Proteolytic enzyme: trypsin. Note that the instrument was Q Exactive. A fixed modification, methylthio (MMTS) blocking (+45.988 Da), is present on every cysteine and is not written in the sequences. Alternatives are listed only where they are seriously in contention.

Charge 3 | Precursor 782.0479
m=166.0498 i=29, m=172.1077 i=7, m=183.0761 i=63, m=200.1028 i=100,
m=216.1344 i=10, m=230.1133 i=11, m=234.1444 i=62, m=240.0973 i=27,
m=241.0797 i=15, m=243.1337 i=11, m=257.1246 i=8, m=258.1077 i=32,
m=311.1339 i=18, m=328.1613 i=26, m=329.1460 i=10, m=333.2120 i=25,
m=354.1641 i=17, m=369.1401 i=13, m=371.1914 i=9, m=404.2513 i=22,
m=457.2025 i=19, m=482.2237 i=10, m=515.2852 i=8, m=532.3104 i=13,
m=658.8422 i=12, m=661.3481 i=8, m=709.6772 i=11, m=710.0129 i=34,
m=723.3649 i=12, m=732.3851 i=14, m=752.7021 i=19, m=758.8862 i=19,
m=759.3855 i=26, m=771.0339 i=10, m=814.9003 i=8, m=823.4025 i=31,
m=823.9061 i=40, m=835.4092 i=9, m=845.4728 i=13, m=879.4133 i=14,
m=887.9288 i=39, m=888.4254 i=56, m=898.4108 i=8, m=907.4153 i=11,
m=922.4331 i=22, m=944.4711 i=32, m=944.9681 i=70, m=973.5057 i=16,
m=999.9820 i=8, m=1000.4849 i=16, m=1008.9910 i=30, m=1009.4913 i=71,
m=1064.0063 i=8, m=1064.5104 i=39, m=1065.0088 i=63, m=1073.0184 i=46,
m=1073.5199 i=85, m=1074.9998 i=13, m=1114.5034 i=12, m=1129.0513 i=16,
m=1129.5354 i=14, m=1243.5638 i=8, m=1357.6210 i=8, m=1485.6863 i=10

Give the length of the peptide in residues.
The peptide has 21 residues.

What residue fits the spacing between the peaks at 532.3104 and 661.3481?
Difference 129.0377, in line with glutamate (E) (residue mass 129.0426).

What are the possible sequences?
- AQQELEEAEERADLAEQAVSK (near certain)

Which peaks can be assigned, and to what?
200.10	b2
1073.52	y19 2+ 13C
1009.49	y18 2+ 13C
944.97	y17 2+ 13C
183.08	b2-NH3
1065.01	y19-NH3 2+ 13C
234.14	y2
888.43	y16 2+ 13C
1073.02	y19 2+
823.91	y15 2+ 13C
1064.51	y19-NH3 2+
887.93	y16 2+
258.11	int(QE)
944.47	y17 2+
823.40	y15 2+
1008.99	y18 2+
240.10	int(QE-H2O)
759.39	y14 2+ 13C
328.16	b3
333.21	y3
404.25	y4
758.89	y14 2+
457.20	b4
311.13	b3-NH3
1000.48	y18-NH3 2+
732.39	y7
879.41	y16-NH3 2+
845.47	y8
532.31	y5
658.84	y12 2+
723.36	y13 2+
230.11	int(QE-CO)
243.13	int(EL)
216.13	y2-H2O
329.15	int(AEQ)
371.19	int(QEL)
898.41	b16-NH3 2+
257.12	int(QQ)
661.35	y6
814.90	y15-NH3 2+
1064.01	y19-H2O 2+
999.98	y18-H2O 2+
515.29	y5-NH3
172.11	a2

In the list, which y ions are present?
y2, y3, y4, y5, y6, y7, y8, y12, y13, y14, y15, y16, y17, y18 and y19.